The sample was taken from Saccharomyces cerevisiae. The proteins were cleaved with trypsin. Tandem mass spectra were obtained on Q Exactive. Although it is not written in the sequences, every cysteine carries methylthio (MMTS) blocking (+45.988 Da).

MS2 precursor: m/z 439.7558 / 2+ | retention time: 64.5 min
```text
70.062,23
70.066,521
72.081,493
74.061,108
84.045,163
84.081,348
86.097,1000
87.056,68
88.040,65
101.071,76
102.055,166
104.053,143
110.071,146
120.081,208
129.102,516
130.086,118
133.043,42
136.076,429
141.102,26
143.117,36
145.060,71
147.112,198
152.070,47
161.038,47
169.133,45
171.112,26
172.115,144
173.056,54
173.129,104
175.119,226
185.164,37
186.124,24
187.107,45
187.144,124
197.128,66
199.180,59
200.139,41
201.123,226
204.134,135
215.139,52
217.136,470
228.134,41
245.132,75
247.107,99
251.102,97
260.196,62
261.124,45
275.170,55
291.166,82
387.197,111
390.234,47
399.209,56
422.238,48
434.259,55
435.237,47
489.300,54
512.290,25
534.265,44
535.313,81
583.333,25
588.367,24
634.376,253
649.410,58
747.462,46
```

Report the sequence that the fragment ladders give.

Since the precursor at m/z 439.7558 has charge 2+, its neutral mass is 877.497 Da.

y ions, from the C-terminus, starting at water plus a proton (19.018):
y1 147.112: +128.094 = K
y2 260.196: +113.084 = L/I
y4 434.259: +174.063 = perhaps S + S
y5 535.313: +101.054 = T
y6 634.376: +99.063 = V
y7 747.462: +113.086 = L/I
Last y ion to whole peptide (MH+): 131.04 = M

Combined: MLVT{174.063}LK. These steps give only the mass of each gap. I and L are not distinguished.

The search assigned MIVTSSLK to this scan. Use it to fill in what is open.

Gap 174.063 -> SS (174.064)
Its calculated mass is 877.494 Da, and the precursor gives 877.497.

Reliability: 0.99
Fragment matches: 72.081: imm(V), 74.061: imm(T), 84.081: imm(K-17), 86.097: imm(L/I), 104.053: imm(M), 129.102: y1-18, 130.086: y1-17, 147.112: y1, 217.136: a2, 245.132: b2, 260.196: y2, 434.259: y4, 535.313: y5, 634.376: y6, 747.462: y7